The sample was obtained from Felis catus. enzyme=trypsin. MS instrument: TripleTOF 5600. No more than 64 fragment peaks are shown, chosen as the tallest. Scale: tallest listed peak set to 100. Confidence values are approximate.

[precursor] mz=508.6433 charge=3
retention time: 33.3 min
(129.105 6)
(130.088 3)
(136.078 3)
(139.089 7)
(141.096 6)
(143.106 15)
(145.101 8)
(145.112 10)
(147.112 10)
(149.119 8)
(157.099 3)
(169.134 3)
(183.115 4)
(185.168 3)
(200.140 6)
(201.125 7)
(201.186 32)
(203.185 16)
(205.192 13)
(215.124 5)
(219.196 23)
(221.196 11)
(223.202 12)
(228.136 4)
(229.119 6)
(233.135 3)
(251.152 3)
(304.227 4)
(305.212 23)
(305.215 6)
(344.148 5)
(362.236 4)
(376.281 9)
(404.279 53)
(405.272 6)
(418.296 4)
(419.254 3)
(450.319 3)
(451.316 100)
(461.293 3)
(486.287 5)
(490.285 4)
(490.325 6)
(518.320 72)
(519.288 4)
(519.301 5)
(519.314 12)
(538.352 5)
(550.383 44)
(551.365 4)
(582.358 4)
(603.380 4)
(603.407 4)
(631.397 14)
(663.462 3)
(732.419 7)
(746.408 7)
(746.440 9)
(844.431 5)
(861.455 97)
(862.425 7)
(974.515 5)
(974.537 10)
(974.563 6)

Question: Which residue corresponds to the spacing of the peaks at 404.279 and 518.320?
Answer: The spacing comes out at 114.041. That corresponds to asparagine (N), residue mass 114.043.

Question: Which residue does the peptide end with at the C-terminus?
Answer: Lysine (K).

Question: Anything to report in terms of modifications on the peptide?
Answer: Affirmative: an iTRAQ 8-plex tag on the N-terminus and an iTRAQ 8-plex tag on K8.

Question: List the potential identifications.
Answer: (itraq8)-VNIDDLVK(itraq8) [very strong]

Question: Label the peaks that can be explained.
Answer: 305.212 -> intact tag | 376.281 -> a1 | 404.279 -> b1 | 451.316 -> y1 | 490.325 -> a2 | 518.320 -> b2 | 550.383 -> y2 | 603.407 -> a3 | 631.397 -> b3 | 663.462 -> y3 | 746.440 -> b4 | 844.431 -> b5-17 | 861.455 -> b5 | 974.537 -> b6

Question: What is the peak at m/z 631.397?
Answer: Assignment for m/z 631.397: b3, i.e. the first 3 residues (VNI), charge 1+.

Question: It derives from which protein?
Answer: Mitochondrial proton/calcium exchanger protein (LETM1, A0ABI7YK53), residues 683 to 690.

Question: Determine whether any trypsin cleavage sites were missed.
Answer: No site was missed.

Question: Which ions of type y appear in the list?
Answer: y1, y2 and y3.